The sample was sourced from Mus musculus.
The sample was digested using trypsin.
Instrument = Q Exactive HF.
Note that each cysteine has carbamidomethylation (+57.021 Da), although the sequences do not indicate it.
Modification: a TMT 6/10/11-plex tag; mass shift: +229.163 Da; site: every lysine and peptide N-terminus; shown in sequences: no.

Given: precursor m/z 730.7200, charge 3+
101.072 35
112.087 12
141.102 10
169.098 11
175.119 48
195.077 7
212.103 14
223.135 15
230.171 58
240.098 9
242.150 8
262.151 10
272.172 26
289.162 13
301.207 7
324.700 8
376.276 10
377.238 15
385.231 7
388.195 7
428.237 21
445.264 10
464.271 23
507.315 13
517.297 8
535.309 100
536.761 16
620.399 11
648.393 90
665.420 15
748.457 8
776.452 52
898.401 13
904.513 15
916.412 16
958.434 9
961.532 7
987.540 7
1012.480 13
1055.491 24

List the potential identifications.
FSALQQTLPAENTDNRR
Assignment confidence: secure
Competing matches: n/a

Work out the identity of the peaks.
y1 (175.119); y3 (445.264); y3^2 (223.135); y6^2 (388.195); y9^2 (536.761); b1 (377.238); b2 (464.271); b3 (535.309); b4 (648.393); b5 (776.452); b6 (904.513); y3-17 (428.237); y8-17 (958.434); y9-17 (1055.491); b3-18 (517.297); b7-18 (987.540); a3 (507.315); a4 (620.399); a5 (748.457); int. PA-28 (141.102); int. PA (169.098); int. LQ (242.150); imm. Q (101.072); imm. R-17 (112.087); tag ion (230.171)

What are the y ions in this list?
y1, y3, y6 and y9.

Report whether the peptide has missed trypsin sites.
1 in total, after R16.

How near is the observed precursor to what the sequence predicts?
Taking 730.7203 as the calculated m/z, the error equals -0.5 ppm.